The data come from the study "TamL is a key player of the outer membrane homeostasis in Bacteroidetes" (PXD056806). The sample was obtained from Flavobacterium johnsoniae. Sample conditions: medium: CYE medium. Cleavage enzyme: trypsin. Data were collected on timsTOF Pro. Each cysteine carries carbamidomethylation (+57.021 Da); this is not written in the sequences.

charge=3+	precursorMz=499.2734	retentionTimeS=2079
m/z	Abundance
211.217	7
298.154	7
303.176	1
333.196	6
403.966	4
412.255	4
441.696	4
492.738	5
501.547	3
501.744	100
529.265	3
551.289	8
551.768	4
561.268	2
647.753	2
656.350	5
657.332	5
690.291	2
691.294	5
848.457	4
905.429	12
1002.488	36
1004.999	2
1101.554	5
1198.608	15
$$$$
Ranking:
* AIIPVPSKEEQER: near certain
Modifications: none
Chemical formula: C65H110N18O22
Calculated mass: 1494.8042 Da
Precursor mass error: -3.9 ppm
Intensity explained: 77%
Backbone bonds with an ion: 6 of 12
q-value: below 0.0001
Species: Flavobacterium johnsoniae
Fragment ions: 561.27 y4, 905.43 y7, 1002.49 y8, 501.74 y8++, 1101.55 y9, 551.29 y9++, 1198.61 y10, 656.35 y11++, 492.74 y8-H2O++, 412.26 int(VPSK)